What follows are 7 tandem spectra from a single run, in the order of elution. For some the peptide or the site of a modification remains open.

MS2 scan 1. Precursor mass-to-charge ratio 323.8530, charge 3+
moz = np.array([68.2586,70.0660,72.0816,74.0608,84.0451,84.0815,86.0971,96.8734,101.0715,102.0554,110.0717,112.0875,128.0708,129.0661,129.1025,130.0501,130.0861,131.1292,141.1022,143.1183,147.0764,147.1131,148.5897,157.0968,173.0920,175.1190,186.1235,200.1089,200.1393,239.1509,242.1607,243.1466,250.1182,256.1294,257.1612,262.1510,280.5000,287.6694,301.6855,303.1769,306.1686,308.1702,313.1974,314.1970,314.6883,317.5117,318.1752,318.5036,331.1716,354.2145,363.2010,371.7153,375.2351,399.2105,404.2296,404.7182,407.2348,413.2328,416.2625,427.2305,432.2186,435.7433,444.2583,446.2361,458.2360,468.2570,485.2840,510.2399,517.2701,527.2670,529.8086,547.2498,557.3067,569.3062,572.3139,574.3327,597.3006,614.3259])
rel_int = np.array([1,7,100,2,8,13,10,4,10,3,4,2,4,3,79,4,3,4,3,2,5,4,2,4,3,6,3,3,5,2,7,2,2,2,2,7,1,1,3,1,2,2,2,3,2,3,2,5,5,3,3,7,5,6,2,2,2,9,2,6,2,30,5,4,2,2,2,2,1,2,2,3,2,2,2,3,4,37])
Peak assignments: y1 = 147.0764, y4 = 446.2361, y5 = 517.2701, y6 = 614.3259, y7 2+ = 371.7153, y8 2+ = 407.2348, y9 2+ = 435.7433, b2 = 157.0968, y1-H2O = 129.0661, y1-NH3 = 130.0501, y6-NH3 = 597.3006, y7-NH3 2+ = 363.2010, y9-NH3 2+ = 427.2305, a2 = 129.1025, a3 = 200.1393, prec-NH3 3+ = 318.1752, internal-K(cam)G = 243.1466, internal-AK(cam) = 257.1612, internal-PAK(cam) = 354.2145, internal-PAK(cam)GG = 468.2570, immonium P = 70.0660, immonium V = 72.0816, immonium Q-NH3 = 84.0451, immonium K-NH3 = 84.0815, immonium Q = 101.0715
Call: VGAKPAK(cam)GGQ (more likely than not)

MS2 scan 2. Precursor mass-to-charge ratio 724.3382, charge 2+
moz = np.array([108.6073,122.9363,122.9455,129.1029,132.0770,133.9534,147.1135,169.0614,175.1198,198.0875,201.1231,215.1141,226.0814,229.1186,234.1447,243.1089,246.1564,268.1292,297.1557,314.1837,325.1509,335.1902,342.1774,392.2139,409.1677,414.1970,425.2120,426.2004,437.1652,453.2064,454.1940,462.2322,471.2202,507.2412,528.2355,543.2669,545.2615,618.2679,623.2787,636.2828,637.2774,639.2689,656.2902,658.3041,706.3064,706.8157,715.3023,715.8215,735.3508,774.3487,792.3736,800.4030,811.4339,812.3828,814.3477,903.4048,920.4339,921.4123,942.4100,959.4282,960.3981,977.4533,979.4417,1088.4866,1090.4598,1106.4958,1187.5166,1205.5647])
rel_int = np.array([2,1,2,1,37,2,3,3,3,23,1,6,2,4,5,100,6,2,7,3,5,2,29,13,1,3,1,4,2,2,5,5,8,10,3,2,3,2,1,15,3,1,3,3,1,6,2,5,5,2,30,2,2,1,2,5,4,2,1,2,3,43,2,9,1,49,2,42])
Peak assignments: y1 = 147.1135, y2 = 234.1447, y3 = 335.1902, y4 = 392.2139, y5 = 507.2412, y6 = 636.2828, y7 = 735.3508, y8 = 792.3736, y9 = 920.4339, y10 = 977.4533, y11 = 1106.4958, y12 = 1205.5647, b2 = 243.1089, b3 = 342.1774, b4 = 471.2202, b5 = 528.2355, b8 = 812.3828, y1-H2O = 129.1029, y6-H2O = 618.2679, y9-NH3 = 903.4048, y11-H2O = 1088.4866, y13-H2O 2+ = 658.3041, b2-NH3 = 226.0814, b3-NH3 = 325.1509, b4-H2O = 453.2064, b4-NH3 = 454.1940, b6-NH3 = 639.2689, a2 = 215.1141, a3 = 314.1837, prec-NH3 2+ = 715.8215, internal-VE-CO = 201.1231, internal-VE = 229.1186, internal-QVEG = 414.1970
Call: (cam)-GQVEGQGVEDGTSK (less likely)

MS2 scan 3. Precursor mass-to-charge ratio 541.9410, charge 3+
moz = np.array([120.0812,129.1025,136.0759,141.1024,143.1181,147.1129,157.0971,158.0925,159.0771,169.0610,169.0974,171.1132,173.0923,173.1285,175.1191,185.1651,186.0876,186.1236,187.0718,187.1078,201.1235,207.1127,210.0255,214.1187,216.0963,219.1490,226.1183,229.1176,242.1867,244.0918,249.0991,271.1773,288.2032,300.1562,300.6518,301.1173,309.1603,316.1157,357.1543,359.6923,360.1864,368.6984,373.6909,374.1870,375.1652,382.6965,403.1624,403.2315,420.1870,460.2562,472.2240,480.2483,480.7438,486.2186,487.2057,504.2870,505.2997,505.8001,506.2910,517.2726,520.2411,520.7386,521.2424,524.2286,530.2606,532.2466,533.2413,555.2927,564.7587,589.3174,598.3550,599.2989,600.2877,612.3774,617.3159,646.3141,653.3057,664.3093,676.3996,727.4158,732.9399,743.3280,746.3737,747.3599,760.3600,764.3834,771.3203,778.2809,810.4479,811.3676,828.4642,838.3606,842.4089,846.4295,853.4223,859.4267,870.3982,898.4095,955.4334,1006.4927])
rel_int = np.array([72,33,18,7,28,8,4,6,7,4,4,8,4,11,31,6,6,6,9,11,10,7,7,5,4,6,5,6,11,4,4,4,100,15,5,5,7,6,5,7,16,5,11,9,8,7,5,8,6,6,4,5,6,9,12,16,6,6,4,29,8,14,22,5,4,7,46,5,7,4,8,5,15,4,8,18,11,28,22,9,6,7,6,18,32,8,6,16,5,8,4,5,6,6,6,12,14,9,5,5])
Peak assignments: y1 = 175.1191, y2 = 288.2032, y3 = 403.2315, y4 = 460.2562, y5 = 517.2726, y6 = 646.3141, y7 = 760.3600, y8 = 859.4267, y9 = 1006.4927, b5 = 617.3159, b5 2+ = 309.1603, b6 = 764.3834, b6 2+ = 382.6965, y1-NH3 = 158.0925, y2-NH3 = 271.1773, y7-NH3 = 743.3280, y8-NH3 = 842.4089, b2-NH3 = 249.0991, b4-H2O = 486.2186, b4-NH3 = 487.2057, b5-H2O = 599.2989, b5-NH3 = 600.2877, b5-H2O 2+ = 300.1562, b5-NH3 2+ = 300.6518, b6-H2O = 746.3737, b6-NH3 = 747.3599, b6-H2O 2+ = 373.6909, b6-NH3 2+ = 374.1870, b7-NH3 = 846.4295, b8-H2O 2+ = 480.2483, b8-NH3 2+ = 480.7438, a5 = 589.3174, internal-EG-CO = 159.0771, internal-EG-H2O = 169.0610, internal-VN-CO = 186.1236, internal-EG = 187.0718, internal-DL-CO = 201.1235, internal-VN = 214.1187, internal-NE-CO = 216.0963, internal-DL = 229.1176, internal-NE = 244.0918, immonium F = 120.0812
Call: QHTHLFVNEGGDLR picked at isotope +1 (almost certain)
Elemental formula: C70H107N23O22; Bond coverage: 9 of 13; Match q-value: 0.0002

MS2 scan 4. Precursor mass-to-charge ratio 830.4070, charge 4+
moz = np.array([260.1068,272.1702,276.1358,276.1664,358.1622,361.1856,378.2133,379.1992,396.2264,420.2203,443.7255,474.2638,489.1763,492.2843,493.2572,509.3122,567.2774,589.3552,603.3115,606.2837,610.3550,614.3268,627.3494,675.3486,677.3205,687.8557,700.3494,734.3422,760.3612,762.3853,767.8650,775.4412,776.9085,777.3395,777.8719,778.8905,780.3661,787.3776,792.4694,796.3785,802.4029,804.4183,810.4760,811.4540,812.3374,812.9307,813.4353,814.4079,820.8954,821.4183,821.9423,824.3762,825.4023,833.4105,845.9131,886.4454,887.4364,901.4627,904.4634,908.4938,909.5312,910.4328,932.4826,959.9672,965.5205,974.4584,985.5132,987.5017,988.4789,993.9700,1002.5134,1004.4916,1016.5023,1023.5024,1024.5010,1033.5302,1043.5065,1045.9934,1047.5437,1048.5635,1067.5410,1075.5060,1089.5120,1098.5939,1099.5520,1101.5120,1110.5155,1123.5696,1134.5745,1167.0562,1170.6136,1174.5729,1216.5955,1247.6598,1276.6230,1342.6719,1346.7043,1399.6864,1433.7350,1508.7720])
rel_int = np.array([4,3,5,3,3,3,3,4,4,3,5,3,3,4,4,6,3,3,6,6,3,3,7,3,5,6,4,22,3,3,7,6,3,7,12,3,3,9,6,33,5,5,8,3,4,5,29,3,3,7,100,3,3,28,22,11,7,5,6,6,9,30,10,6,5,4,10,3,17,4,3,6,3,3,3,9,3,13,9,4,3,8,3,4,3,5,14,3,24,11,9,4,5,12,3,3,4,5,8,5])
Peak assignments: y2 = 276.1664, y9 = 1016.5023, y13 2+ = 687.8557, y14 2+ = 767.8650, y15 2+ = 796.3785, y16 2+ = 845.9131, y17 2+ = 910.4328, y18 2+ = 959.9672, y19 2+ = 988.4789, y20 2+ = 1045.9934, y21 2+ = 1110.5155, y22 2+ = 1167.0562, y23 2+ = 1216.5955, b2 = 276.1358, b7 = 787.3776, b8 = 886.4454, b8 2+ = 443.7255, b9 = 985.5132, b9 2+ = 493.2572, b10 = 1098.5939, b11 2+ = 614.3268, b12 = 1342.6719, b13 = 1399.6864, b13 2+ = 700.3494, b15 2+ = 814.4079, y21-H2O 2+ = 1101.5120, internal-LED = 358.1622
Call: KM(ox)PQTGQVVLEDGVEVGC(cam)GSTIDRPSVGETR picked at isotope +1 (almost certain)
Elemental formula: C136H229N41O51S2; Bond coverage: 15 of 30; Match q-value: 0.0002

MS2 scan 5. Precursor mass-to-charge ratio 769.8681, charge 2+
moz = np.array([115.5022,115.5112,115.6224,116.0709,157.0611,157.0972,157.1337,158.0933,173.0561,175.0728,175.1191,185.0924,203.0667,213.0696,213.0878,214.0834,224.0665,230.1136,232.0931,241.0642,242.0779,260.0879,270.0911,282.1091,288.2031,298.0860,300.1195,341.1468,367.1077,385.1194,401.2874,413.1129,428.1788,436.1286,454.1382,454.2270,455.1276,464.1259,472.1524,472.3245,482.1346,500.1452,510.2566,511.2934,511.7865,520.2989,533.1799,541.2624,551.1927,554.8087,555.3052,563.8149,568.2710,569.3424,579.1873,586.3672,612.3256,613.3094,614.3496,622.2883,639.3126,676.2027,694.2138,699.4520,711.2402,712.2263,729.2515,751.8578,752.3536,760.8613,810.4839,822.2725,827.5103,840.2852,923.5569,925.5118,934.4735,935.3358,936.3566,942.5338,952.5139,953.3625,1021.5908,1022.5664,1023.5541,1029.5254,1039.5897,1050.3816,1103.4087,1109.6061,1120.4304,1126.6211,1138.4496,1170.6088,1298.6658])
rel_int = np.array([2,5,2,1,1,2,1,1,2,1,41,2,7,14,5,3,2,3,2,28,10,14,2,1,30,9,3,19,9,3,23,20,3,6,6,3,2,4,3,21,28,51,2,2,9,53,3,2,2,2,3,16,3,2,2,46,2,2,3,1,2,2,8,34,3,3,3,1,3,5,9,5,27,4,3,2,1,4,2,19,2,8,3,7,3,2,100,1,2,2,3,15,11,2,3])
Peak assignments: y1 = 175.1191, y2 = 288.2031, y3 = 401.2874, y4 = 472.3245, y5 = 586.3672, y6 = 699.4520, y7 = 827.5103, y8 = 942.5338, y9 = 1039.5897, y9 2+ = 520.2989, y10 = 1126.6211, y10 2+ = 563.8149, y12 = 1298.6658, b2 = 241.0642, b3 = 298.0860, b4 = 413.1129, b5 = 500.1452, b7 = 712.2263, b8 = 840.2852, b9 = 953.3625, b11 = 1138.4496, y1-NH3 = 158.0933, y5-NH3 = 569.3424, y7-NH3 = 810.4839, y8-NH3 = 925.5118, y9-NH3 = 1022.5664, y9-H2O 2+ = 511.2934, y9-NH3 2+ = 511.7865, y10-NH3 = 1109.6061, y10-H2O 2+ = 554.8087, y10-NH3 2+ = 555.3052, y11-H2O 2+ = 612.3256, b5-H2O = 482.1346, b6-H2O = 579.1873, b7-H2O = 694.2138, b8-H2O = 822.2725, b10-NH3 = 1050.3816, b11-H2O = 1120.4304, a2 = 213.0696, a3 = 270.0911, a4 = 385.1194, a5 = 472.1524, prec-H2O 2+ = 760.8613, internal-SP-CO = 157.0972, internal-GD = 173.0561, internal-DS-CO = 175.0728, internal-SP = 185.0924, internal-DS = 203.0667, internal-PD = 213.0878, internal-GDS-H2O = 242.0779, internal-GDS = 260.0879, internal-DSP-H2O = 282.1091, internal-DSP = 300.1195, internal-PDQ = 341.1468, internal-SPDQ = 428.1788, internal-PDQL = 454.2270, internal-PDQLN = 568.2710, internal-PDQLNA = 639.3126
Call: C(pyrocam)PGDSPDQLNALIR (more likely than not)

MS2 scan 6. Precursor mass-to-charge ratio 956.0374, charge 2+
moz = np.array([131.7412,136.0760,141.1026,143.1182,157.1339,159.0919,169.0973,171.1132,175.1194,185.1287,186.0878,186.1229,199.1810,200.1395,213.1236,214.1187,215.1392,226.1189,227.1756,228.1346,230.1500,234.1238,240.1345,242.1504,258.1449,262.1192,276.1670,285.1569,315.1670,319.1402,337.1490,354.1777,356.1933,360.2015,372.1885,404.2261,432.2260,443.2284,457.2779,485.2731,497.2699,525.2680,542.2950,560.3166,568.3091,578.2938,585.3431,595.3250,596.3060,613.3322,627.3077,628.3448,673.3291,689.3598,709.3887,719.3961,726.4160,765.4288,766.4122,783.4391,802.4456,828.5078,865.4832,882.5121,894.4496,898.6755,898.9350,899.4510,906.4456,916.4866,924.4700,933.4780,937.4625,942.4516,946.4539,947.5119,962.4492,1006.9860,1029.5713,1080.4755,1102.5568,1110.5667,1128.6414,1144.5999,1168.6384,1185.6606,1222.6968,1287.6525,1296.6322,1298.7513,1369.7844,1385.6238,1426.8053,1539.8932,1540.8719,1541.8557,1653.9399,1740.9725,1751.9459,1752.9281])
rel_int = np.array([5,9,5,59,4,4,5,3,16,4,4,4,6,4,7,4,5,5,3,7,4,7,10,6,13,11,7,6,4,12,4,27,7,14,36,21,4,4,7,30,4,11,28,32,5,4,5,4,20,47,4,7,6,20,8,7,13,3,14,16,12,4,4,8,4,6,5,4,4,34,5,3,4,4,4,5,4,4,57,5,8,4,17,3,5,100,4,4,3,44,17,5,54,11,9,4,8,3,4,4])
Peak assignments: y1 = 175.1194, y2 = 276.1670, y3 = 404.2261, y5 = 560.3166, y6 = 689.3598, y7 = 802.4456, y8 = 916.4866, y9 = 1029.5713, y10 = 1128.6414, y11 = 1185.6606, y12 = 1298.7513, y13 = 1369.7844, y14 = 1426.8053, y15 = 1539.8932, y16 = 1653.9399, y17 = 1740.9725, b1 = 171.1132, b2 = 258.1449, b3 = 372.1885, b4 = 485.2731, b5 = 542.2950, b6 = 613.3322, b7 = 726.4160, b8 = 783.4391, b9 = 882.5121, y11-NH3 = 1168.6384, b2-H2O = 240.1345, b3-H2O = 354.1777, b5-NH3 = 525.2680, b6-H2O = 595.3250, b6-NH3 = 596.3060, b7-NH3 = 709.3887, b8-H2O = 765.4288, b8-NH3 = 766.4122, b9-NH3 = 865.4832, a1 = 143.1182, a2 = 230.1500, a4 = 457.2779, internal-AL-CO = 157.1339, internal-AL = 185.1287, internal-NL-CO = 200.1395, internal-NL = 228.1346, internal-LGA = 242.1504, internal-NLG = 285.1569, internal-SNL = 315.1670, internal-NLGA = 356.1933
Call: (cam)-LSNLGALGVLNLEGVQTR (more likely than not)

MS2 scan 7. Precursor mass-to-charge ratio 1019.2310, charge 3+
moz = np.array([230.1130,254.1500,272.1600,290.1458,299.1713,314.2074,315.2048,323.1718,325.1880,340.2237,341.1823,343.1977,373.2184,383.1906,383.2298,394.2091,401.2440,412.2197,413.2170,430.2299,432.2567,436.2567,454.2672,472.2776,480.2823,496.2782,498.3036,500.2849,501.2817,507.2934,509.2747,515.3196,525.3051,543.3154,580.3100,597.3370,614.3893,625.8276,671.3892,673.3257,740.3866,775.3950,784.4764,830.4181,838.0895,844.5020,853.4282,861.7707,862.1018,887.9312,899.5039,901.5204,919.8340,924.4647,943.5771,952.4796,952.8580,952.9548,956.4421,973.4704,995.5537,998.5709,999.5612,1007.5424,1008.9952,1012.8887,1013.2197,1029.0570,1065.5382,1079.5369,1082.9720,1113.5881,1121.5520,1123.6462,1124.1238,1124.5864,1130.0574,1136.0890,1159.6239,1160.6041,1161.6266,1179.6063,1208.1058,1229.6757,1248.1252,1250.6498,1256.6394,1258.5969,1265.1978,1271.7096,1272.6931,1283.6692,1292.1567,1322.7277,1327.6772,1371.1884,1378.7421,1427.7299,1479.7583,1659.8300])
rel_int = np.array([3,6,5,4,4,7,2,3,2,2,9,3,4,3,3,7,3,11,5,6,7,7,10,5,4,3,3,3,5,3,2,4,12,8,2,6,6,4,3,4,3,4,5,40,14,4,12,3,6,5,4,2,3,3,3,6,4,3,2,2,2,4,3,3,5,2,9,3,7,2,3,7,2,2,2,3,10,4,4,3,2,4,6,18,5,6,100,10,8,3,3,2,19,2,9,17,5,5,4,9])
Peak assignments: y3 = 373.2184, y4 = 501.2817, y6 = 671.3892, y7 = 784.4764, y8 = 899.5039, y9 = 998.5709, y10 = 1113.5881, y11 = 1250.6498, y11 2+ = 625.8276, y13 = 1479.7583, y13 2+ = 740.3866, y20 2+ = 1123.6462, y22 2+ = 1229.6757, y23 2+ = 1265.1978, y25 2+ = 1378.7421, b3 = 299.1713, b4 = 413.2170, b6 = 597.3370, b19 2+ = 1029.0570, b21 2+ = 1136.0890, b5-NH3 = 509.2747, b6-NH3 = 580.3100, b11-H2O = 1161.6266, prec-H2O 3+ = 1012.8887, prec-NH3 3+ = 1013.2197
Call: AQVNLAPDKELLGLLTQHDVDIAVQPTR picked at isotope +1 (almost certain)
Elemental formula: C134H224N38O43; Bond coverage: 14 of 27; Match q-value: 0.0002

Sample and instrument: Conditions of this sample: organism: Synechococcus; treatment: cyanophage infection. The digestion used trypsin. The peptide ions were fragmented by HCD; the mass spectrometer was Q Exactive.